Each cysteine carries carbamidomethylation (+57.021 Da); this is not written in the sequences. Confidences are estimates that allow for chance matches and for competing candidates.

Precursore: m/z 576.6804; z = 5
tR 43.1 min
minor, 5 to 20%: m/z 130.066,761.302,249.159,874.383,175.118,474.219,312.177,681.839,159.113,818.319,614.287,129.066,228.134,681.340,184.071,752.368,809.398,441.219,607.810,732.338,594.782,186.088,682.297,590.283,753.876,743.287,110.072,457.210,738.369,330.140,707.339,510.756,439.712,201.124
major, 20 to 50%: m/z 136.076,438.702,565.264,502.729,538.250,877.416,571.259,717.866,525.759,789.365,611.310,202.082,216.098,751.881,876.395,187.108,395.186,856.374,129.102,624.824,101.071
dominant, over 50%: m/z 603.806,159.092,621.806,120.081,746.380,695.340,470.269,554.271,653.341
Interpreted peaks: Imm-Q = 101.071, Imm-H = 110.072, Imm-F = 120.081, Imm-Y = 136.076, y1 = 175.118, SGG-18 internal = 184.071, b2 = 186.088, SGG internal = 202.082, GAS internal = 216.098, y2 = 312.177, y7^2 = 395.186, y8^2 = 438.702, y3 = 441.219, y9^2 = 474.219, y10^2 = 502.729, y11^2 = 538.250, b9^2 = 565.264, b10^2 = 621.806, b11^2 = 695.340, y6 = 732.338, b12^2 = 751.881, y7 = 789.365, y8 = 876.395
Interpretation: ANMQHRYVELFLNSTAGASGGAYEHR (99%)
Modifications: none; Formula: C124H187N39O39S; Precursor mass error: +3.0 ppm; Cleavages seen: 14 of 25; Protein match: Heterogeneous nuclear ribonucleoprotein H (HNRNPH1, P31943); Observed mass: 2878.366 Da; Order not fixed by the main ion series: A1-N2, M3-E9, N13-T15, G21-Y23

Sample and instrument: The biological material was derived from Homo sapiens. Conditions of this sample: strain: HEK293T; medium: DMEM with 10% fetal calf serum and 2 mM glutamine; method: Q Exactive, HCD, label-free. Digestion enzyme: trypsin. Precursor fragmentation: HCD.